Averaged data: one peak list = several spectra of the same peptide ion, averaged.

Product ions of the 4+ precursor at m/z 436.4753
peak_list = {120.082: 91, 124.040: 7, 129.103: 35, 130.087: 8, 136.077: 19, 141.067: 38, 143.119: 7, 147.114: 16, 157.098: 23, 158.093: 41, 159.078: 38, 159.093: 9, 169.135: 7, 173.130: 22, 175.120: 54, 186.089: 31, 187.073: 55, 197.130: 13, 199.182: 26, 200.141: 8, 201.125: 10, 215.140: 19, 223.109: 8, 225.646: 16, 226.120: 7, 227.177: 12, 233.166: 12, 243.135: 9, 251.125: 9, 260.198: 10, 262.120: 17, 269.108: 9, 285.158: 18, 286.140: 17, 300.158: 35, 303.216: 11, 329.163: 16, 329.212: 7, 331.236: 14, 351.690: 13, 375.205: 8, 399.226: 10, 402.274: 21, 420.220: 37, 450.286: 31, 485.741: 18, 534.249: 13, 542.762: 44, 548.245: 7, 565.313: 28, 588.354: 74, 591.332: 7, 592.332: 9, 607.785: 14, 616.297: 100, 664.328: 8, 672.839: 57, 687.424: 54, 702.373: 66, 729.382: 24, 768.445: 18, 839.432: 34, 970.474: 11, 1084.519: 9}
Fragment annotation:
120.082 → F immonium
129.103 → a2
157.098 → b2
158.093 → y1-17
159.078 → int GE-28
175.120 → y1
187.073 → int GE
199.182 → int LL-28
215.140 → int EL-28
225.646 → y3(2+)
227.177 → int LL
243.135 → int EL
262.120 → int FN
269.108 → int MH
286.140 → b3
300.158 → int GEL
303.216 → y2
351.690 → y5(2+)
375.205 → int LFN
399.226 → b4
420.220 → y6(2+)
450.286 → y3
485.741 → y7(2+)
534.249 → y8-17(2+)
542.762 → y8(2+)
565.313 → y4
607.785 → y9-17(2+)
616.297 → y9(2+)
664.328 → y10-17(2+)
672.839 → y10(2+)
702.373 → y5
729.382 → y11(2+)
839.432 → y6
970.474 → y7
1084.519 → y8
Putative peptide: VGELLFNMHHDFKR - 0.99
Mods: none | Elemental formula: C79H119N23O20S | Matched intensity: 68% | From protein: Carboxy-S-adenosyl-L-methionine synthase (cmoA, P76290) | Residues: 173-186

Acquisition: Organism(s): Escherichia coli. Which fragmentation method? HCD.